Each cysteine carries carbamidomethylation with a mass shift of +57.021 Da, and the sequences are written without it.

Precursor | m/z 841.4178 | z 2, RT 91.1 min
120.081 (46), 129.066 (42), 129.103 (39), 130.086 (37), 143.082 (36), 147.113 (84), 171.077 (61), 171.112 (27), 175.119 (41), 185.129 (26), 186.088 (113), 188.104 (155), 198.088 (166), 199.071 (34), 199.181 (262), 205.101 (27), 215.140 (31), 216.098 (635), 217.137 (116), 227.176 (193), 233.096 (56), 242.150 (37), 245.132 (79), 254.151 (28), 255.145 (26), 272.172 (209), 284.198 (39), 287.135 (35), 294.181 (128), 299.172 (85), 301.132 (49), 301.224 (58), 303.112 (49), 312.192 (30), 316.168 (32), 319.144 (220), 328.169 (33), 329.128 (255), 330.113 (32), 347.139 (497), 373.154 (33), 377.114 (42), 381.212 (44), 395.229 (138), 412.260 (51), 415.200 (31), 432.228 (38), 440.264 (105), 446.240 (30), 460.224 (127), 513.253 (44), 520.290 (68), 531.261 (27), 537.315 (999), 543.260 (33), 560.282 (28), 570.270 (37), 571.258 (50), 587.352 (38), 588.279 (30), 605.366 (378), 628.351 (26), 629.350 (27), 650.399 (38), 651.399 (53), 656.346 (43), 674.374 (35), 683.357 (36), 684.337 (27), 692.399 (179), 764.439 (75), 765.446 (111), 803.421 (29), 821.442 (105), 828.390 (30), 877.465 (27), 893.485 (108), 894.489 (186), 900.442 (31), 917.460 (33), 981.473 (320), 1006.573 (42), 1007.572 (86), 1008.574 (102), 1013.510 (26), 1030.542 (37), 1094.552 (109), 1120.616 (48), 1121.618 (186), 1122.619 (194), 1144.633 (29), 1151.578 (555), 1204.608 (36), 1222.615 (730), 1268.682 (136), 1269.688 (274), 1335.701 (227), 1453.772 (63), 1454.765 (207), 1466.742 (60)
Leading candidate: NTMIAGLCESPLTFK - very strong
Modifications: only the fixed ones | Molecular formula: C73H120N18O23S2 | Calculated monoisotopic mass: 1680.8215 Da | Bonds covered: 12 of 14 | Protein's organism: Paracoccus denitrificans | Measured neutral mass: 1680.821 Da | Order taken from the database: N1-T2, P11-L12
Labelled peaks: 147.113 is y1 | 294.181 is y2 | 395.229 is y3 | 605.366 is y5 | 692.399 is y6 | 821.442 is y7 | 981.473 is y8 | 1094.552 is y9 | 1151.578 is y10 | 1222.615 is y11 | 1335.701 is y12 | 1466.742 is y13 | 216.098 is b2 | 347.139 is b3 | 460.224 is b4 | 531.261 is b5 | 588.279 is b6 | 129.103 is y1-H2O | 130.086 is y1-NH3 | 587.352 is y5-H2O | 1204.608 is y11-H2O | 198.088 is b2-H2O | 199.071 is b2-NH3 | 329.128 is b3-H2O | 330.113 is b3-NH3 | 513.253 is b5-H2O | 570.270 is b6-H2O | 571.258 is b6-NH3 | 683.357 is b7-H2O | 684.337 is b7-NH3 | 188.104 is a2 | 319.144 is a3 | 432.228 is a4 | 129.066 is internal AG | 171.112 is internal GL | 185.129 is internal IA | 205.101 is internal TM-CO | 215.140 is internal LT | 217.137 is internal MI-CO | 233.096 is internal TM | 242.150 is internal IAG | 245.132 is internal MI | 312.192 is internal PLT | 316.168 is internal MIA | 377.114 is internal CES | 120.081 is immonium F
Probable second peptide in the scan: LLGQFNLENIPPAPR (2+), giving 175.119 is y1 | 227.176 is b2 | 272.172 is y2 | 284.198 is b3 | 440.264 is y4 | 537.315 is y5 | 650.399 is y6 | 764.439 is y7 | 893.485 is y8 | 1006.573 is y9 | 1120.616 is y10

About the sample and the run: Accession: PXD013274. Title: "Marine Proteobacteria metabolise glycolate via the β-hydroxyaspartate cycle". Sampled organism(s): Paracoccus denitrificans PD1222. Conditions of this sample: strain: PD1222; material: cells; time: mid-exponential phase; extract: SDS lysate, tryptic peptides (SP3). The proteins were cleaved with trypsin. Recorded on Q Exactive.